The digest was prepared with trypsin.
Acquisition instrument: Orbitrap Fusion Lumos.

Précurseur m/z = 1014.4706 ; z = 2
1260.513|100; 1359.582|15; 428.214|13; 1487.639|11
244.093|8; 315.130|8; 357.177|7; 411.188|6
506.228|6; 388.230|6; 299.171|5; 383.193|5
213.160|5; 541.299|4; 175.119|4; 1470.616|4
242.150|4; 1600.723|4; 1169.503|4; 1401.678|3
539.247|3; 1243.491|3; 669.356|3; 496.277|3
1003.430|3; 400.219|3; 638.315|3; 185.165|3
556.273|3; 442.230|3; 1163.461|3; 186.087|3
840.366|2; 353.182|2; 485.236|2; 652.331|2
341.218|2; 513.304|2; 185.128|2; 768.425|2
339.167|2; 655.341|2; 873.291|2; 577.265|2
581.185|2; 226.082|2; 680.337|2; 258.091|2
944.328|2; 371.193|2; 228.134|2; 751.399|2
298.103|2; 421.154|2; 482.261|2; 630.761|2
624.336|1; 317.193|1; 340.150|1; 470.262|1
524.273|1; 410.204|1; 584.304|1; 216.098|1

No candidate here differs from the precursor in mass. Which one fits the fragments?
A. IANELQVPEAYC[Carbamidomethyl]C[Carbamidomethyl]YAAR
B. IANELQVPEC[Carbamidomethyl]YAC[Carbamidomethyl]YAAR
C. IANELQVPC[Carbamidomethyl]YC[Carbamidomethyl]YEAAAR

Answer: C, IANELQVPC[Carbamidomethyl]YC[Carbamidomethyl]YEAAAR. b and y ions with a match: 14 for A, 14 for B and 18 for C.

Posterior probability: 0.99
Interpreted peaks:
| m/z | ion |
|---|---|
| 175.119 | y1 |
| 185.128 | b2 |
| 186.087 | internal-AN |
| 216.098 | internal-NE-CO |
| 226.082 | internal-NE-H2O |
| 228.134 | internal-QV |
| 242.150 | internal-LQ |
| 244.093 | internal-NE |
| 258.091 | internal-PC[Carbamidomethyl] |
| 299.171 | b3 |
| 315.130 | internal-ANE |
| 317.193 | y3 |
| 339.167 | internal-NEL-H2O |
| 341.218 | internal-LQV |
| 353.182 | internal-ELQ-H2O |
| 357.177 | internal-NEL |
| 371.193 | internal-ELQ |
| 388.230 | y4 |
| 400.219 | a4 |
| 410.204 | b4-H2O |
| 411.188 | b4-NH3 |
| 421.154 | internal-PC[Carbamidomethyl]Y |
| 428.214 | b4 |
| 470.262 | internal-ELQV |
| 485.236 | internal-NELQ |
| 513.304 | a5 |
| 524.273 | b5-NH3 |
| 541.299 | b5 |
| 581.185 | internal-PC[Carbamidomethyl]YC[Carbamidomethyl] |
| 630.761 | y10^2+ |
| 652.331 | b6-NH3 |
| 669.356 | b6 |
| 680.337 | y6 |
| 751.399 | b7-NH3 |
| 768.425 | b7 |
| 840.366 | y7 |
| 873.291 | internal-PC[Carbamidomethyl]YC[Carbamidomethyl]YE |
| 1003.430 | y8 |
| 1163.461 | y9 |
| 1243.491 | y10-NH3 |
| 1260.513 | y10 |
| 1359.582 | y11 |
| 1470.616 | y12-NH3 |
| 1487.639 | y12 |
| 1600.723 | y13 |